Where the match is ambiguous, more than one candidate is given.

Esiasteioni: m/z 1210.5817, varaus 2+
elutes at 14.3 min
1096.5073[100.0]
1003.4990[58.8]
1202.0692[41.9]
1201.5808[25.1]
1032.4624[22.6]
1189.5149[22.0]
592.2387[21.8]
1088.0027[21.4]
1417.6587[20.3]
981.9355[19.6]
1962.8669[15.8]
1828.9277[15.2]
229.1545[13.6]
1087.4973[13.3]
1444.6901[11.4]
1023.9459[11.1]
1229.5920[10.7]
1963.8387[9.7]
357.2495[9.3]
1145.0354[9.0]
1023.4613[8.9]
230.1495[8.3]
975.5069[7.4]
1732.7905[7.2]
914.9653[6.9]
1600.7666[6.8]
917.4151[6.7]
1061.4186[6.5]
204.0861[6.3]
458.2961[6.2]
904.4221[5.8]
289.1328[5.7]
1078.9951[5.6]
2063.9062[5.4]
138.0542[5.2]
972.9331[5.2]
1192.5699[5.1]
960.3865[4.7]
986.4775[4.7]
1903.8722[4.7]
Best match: C[+57.0215]KTSDGRVVPESQC[+57.0215]QTETKPL
Probability correct: 0.99
Modifications: carbamidomethylation on C1 and carbamidomethylation on C14
Elemental formula: C98H166N30O37S2
Calculated monoisotopic mass: 2419.1472 Da
Precursor mass error: +0.7 ppm
Share of listed intensity explained: 85%
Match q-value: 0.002
From protein: ADAMTS-like protein 2 (Adamtsl2, Q7TSK7)
Organism: Mus musculus
Observed mass: 2419.149 Da
Fragment ions:
1096.5073[100.0] = b19^2
1003.4990[58.8] = b9
1202.0692[41.9] = p-17^2
1201.5808[25.1] = p-18^2
1032.4624[22.6] = b18^2
1189.5149[22.0] = ?
592.2387[21.8] = b5
1088.0027[21.4] = b19-17^2
1417.6587[20.3] = y12
981.9355[19.6] = b17^2
1962.8669[15.8] = b17
1828.9277[15.2] = y16
229.1545[13.6] = y2
1087.4973[13.3] = ?
1444.6901[11.4] = b13
1023.9459[11.1] = b18-17^2
1229.5920[10.7] = b11
1963.8387[9.7] = ?
357.2495[9.3] = y3
1145.0354[9.0] = b20^2
1023.4613[8.9] = b18-18^2
230.1495[8.3] = KT internal
975.5069[7.4] = a9
1732.7905[7.2] = b15
914.9653[6.9] = y16^2
1600.7666[6.8] = ?
917.4151[6.7] = b16^2
1061.4186[6.5] = ?
204.0861[6.3] = ?
458.2961[6.2] = y4
904.4221[5.8] = b8
289.1328[5.7] = b2
1078.9951[5.6] = ?
2063.9062[5.4] = b18
138.0542[5.2] = ?
972.9331[5.2] = b17-18^2
1192.5699[5.1] = ?
960.3865[4.7] = ?
986.4775[4.7] = b9-17
1903.8722[4.7] = ?

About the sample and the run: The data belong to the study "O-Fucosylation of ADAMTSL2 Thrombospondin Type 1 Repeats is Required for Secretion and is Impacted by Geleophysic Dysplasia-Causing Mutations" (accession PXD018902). Sample origin: Mus musculus. Conditions of this sample: strain: HEK293T (expression host); material: purified recombinant ADAMTSL2-Myc-6xHis protein. Proteins were subjected to digestion with chymotrypsin. Instrument and fragmentation method: Q Exactive, HCD.